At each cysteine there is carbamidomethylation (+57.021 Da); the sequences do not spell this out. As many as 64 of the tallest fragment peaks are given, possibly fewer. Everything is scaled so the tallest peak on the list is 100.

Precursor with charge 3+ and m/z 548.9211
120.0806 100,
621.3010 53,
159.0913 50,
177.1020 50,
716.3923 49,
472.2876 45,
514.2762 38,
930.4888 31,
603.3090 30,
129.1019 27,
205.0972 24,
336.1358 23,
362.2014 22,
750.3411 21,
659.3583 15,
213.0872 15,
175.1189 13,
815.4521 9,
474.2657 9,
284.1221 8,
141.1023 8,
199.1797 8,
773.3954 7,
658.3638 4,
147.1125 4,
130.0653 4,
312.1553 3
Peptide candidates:
1. GFMIQGGGFEAGMSQK: probable
Mods: none | Monoisotopic mass: 1643.7436 Da | Error: -1.3 ppm | Intensity explained: 48% | Bond coverage: 6 of 15 | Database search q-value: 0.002
Explained peaks: imm F = 120.08, y1-H2O = 129.10, y1 = 147.11, a2 = 177.10, b2 = 205.10, b3 = 336.14, y3 = 362.20, y6 = 621.30, y7 = 750.34

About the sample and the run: The sample under study is from Pseudomonas putida KT2440. Recorded for this sample: strain: PaW85 (KT2440 isogenic); material: whole cells; genotype: wild type; medium: M9 glucose + casamino acids; time: mid-log phase. The proteins had been digested by trypsin. Mass spectrometer: LTQ Orbitrap XL.